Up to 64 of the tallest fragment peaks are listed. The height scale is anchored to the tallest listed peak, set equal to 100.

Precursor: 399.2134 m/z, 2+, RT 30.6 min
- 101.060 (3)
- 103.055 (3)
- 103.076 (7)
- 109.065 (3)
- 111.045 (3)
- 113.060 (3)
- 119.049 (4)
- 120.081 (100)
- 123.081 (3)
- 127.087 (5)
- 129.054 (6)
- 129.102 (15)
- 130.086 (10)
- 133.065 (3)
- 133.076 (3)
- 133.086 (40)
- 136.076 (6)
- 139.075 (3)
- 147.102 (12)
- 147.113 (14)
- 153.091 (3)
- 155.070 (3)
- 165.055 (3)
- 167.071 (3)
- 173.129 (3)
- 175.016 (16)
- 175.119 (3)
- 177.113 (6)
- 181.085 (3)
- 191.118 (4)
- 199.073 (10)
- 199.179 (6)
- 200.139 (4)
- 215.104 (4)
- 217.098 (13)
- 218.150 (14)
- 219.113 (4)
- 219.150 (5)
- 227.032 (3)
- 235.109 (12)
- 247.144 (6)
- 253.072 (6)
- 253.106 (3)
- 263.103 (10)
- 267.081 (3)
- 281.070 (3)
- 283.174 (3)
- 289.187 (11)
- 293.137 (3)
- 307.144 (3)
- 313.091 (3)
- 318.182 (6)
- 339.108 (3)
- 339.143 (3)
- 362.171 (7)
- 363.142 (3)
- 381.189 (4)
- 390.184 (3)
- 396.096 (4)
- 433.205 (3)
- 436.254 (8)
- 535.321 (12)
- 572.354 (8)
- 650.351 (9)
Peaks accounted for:
147.113	y1
218.150	y2
289.187	y3
436.254	y4
535.321	y5
650.351	y6
263.103	b2
362.171	b3
129.102	y1-H2O
130.086	y1-NH3
200.139	y2-H2O
235.109	a2
191.118	FA-CO internal
215.104	DV internal
219.113	FA internal
219.150	VF-CO internal
247.144	VF internal
318.182	VFA internal
433.205	DVFA internal
120.081	imm. F
Possible identities: {"FDVFAAK": "99%"}
Chemical formula: C39H56N8O10 | Share of listed intensity explained: 52% | Precursor neutral mass: 796.412 Da | Residues the ladder does not order: none

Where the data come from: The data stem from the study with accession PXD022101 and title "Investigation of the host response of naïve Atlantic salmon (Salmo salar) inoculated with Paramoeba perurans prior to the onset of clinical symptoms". The biological material was derived from Salmo salar. Experimental condition: material: blood serum. Proteolysis was carried out with trypsin. Spectra from Q Exactive, fragmentation method HCD.